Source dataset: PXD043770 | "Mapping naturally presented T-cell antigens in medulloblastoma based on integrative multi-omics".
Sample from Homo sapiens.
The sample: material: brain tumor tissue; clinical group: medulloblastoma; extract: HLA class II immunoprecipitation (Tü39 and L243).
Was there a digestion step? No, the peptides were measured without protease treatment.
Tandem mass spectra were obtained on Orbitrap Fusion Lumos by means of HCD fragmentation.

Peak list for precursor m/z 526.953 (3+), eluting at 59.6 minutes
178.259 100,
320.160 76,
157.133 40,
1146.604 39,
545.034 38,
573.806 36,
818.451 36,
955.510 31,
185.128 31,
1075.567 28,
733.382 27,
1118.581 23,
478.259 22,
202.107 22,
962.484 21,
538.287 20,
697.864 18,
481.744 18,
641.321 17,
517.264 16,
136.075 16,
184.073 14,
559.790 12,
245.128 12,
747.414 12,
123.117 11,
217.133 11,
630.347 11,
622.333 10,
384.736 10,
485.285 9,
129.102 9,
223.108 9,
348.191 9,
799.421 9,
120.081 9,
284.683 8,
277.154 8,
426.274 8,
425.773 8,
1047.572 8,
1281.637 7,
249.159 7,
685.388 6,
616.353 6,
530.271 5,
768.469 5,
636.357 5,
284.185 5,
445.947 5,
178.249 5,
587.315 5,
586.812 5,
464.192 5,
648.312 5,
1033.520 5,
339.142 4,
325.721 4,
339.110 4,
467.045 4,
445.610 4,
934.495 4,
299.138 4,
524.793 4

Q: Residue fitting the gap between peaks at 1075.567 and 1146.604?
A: The separation is 71.037, consistent with alanine (A) at residue mass 71.037.

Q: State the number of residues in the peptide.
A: The peptide has 14 residues.

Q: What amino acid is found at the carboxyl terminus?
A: Glycine (G)

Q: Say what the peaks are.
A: 223.108 y2, 320.160 y3, 747.414 y7, 818.451 y8, 955.510 y9, 478.259 y9^2, 1118.581 y10, 559.790 y10^2, 1281.637 y11, 641.321 y11^2, 697.864 y12^2, 733.382 y13^2, 185.128 b2, 1075.567 b9, 538.287 b9^2, 1146.604 b10, 573.806 b10^2, 630.347 b11^2, 157.133 a2, 1047.572 a9, 217.133 internal PF-CO, 245.128 internal PF, 249.159 internal IY-CO, 277.154 internal IY, 348.191 internal AIY, 464.192 internal YYH, 120.081 immonium F, 136.075 immonium Y

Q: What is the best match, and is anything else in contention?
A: IAIYYHASRAIPFG
Assignment confidence: 0.99
Close rivals: none found

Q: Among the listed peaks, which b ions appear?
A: b2, b9, b10 and b11.

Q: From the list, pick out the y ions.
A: y2, y3, y7, y8, y9, y10, y11, y12 and y13.

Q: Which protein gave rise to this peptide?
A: Transmembrane 9 superfamily member 3 (TM9SF3, Q9HD45), residues 380 to 393.

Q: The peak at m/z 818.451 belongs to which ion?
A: The peak at m/z 818.451 belongs to y8, i.e. the last 8 residues (ASRAIPFG), charge 1+.